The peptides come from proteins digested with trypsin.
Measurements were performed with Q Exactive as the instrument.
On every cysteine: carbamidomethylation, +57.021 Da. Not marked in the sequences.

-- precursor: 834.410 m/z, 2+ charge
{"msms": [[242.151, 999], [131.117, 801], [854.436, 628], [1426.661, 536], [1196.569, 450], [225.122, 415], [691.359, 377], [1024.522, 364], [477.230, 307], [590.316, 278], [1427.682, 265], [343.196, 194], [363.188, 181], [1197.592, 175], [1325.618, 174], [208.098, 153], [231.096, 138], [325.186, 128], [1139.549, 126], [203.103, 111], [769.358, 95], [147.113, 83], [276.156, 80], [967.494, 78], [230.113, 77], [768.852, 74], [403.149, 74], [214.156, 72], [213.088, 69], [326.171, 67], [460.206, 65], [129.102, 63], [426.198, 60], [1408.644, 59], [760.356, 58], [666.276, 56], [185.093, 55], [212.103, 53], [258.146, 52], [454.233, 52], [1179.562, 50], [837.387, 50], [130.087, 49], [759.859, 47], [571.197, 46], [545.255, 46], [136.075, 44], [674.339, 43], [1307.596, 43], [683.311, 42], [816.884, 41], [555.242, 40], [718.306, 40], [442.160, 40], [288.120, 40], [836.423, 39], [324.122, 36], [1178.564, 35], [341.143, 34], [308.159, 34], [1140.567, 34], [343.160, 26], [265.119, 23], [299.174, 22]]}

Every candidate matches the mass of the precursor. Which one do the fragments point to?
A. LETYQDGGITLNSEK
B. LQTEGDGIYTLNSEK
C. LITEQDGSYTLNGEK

B fits best. Matched b and y fragment ions: 6 for A, 15 for B and 2 for C.

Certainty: high
Matched peaks: y(1) at 147.11; y(2) at 276.16; y(3) at 363.19; y(4) at 477.23; y(5) at 590.32; y(6) at 691.36; y(7) at 854.44; y(8) at 967.49; y(9) at 1024.52; y(10) at 1139.55; y(11) at 1196.57; y(12) at 1325.62; y(13) at 1426.66; b(2) at 242.15; b(3) at 343.20; y(1)-H2O at 129.10; y(1)-NH3 at 130.09; y(2)-H2O at 258.15; y(4)-NH3 at 460.21; y(6)-NH3 at 674.34; y(7)-H2O at 836.42; y(7)-NH3 at 837.39; y(11)-H2O at 1178.56; y(11)-NH3 at 1179.56; y(12)-H2O at 1307.60; y(13)-H2O at 1408.64; y(14)-H2O²⁺ at 768.85; y(14)-NH3²⁺ at 769.36; b(2)-NH3 at 225.12; b(3)-H2O at 325.19; b(3)-NH3 at 326.17; b(4)-H2O at 454.23; b(7)-H2O at 683.31; a(2) at 214.16; int. TE-CO at 203.10; int. QT-H2O at 212.10; int. TE-H2O at 213.09; int. QT at 230.11; int. TE at 231.10; int. YT at 265.12; int. TEG at 288.12; int. GDGI at 343.16; imm(Y) at 136.08